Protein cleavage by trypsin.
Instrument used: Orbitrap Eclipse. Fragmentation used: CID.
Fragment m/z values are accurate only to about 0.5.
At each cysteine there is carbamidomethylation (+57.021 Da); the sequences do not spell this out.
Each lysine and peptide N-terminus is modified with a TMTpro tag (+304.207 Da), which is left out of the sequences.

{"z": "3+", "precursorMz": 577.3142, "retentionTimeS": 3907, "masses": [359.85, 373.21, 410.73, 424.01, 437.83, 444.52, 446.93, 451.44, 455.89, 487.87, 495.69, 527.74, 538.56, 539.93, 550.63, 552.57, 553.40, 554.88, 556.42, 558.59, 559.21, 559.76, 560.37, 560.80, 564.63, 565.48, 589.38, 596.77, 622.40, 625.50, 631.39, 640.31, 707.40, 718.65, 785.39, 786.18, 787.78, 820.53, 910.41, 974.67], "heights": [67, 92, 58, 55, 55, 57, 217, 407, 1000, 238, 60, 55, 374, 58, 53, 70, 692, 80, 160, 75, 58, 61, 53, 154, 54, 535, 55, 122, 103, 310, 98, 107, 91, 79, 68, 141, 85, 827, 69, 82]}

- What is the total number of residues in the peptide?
  11 residues.

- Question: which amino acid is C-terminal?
  K, that is, lysine.

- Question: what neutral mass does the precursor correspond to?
  1728.921 Da, which is the difference m/z − 1.00728 multiplied by 3.

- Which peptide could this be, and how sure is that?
  EGSELPGMSSK (0.99)

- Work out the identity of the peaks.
  455.89  y6++
820.53  b5+
553.40  b8++
451.44  y1+
538.56  y2+
625.50  y3+
487.87  b7++
446.93  y6-H2O++
596.77  b9++
631.39  b10-H2O++
707.40  b4+
974.67  b7+
910.41  y6+
410.73  b5++

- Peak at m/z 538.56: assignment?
  Peak at m/z 538.56, assigned y2+: the last 2 residues (SK), charge 1+.